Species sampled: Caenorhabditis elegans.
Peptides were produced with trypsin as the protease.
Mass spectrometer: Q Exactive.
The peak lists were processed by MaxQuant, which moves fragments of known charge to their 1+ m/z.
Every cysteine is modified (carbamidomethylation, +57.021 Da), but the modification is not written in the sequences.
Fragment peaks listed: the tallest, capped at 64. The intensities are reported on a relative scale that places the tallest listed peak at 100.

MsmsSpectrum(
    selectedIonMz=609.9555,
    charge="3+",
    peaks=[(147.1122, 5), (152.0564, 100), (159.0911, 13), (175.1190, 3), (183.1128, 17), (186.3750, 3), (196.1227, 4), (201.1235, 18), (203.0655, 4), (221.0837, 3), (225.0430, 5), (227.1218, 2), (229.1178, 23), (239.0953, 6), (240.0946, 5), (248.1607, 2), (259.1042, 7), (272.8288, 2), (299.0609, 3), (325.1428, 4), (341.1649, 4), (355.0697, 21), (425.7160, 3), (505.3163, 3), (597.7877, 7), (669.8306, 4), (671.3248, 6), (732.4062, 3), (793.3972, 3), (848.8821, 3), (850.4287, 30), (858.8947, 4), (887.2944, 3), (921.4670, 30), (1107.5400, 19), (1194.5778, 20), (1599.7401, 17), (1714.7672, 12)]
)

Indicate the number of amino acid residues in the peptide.
Residue count: 16.

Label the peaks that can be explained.
y1: 147.1122
immonium W: 159.0911
a2: 201.1235
internal DS: 203.0655
b2: 229.1178
internal SGN: 259.1042
y7 2+: 425.7160
y4: 505.3163
y10 2+: 597.7877
y11 2+: 671.3248
y15-H2O 2+: 848.8821
y7: 850.4287
y8: 921.4670
y9: 1107.5400
y10: 1194.5778
y14: 1599.7401
y15: 1714.7672

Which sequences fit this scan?
LDSGNFSWASEQ(deam)TTRK
Certainty: fairly confident
Alternative assignments: -

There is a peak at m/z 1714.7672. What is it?
That peak, m/z 1714.7672, is y15: the last 15 residues (DSGNFSWASEQTTRK), charge 1+.

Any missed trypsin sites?
The sequence shows 1: after R15.

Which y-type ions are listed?
y1, y4, y7, y8, y9, y10, y11, y14 and y15.

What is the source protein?
Small ribosomal subunit protein eS8 (rps-8, P48156), residues 60 to 75.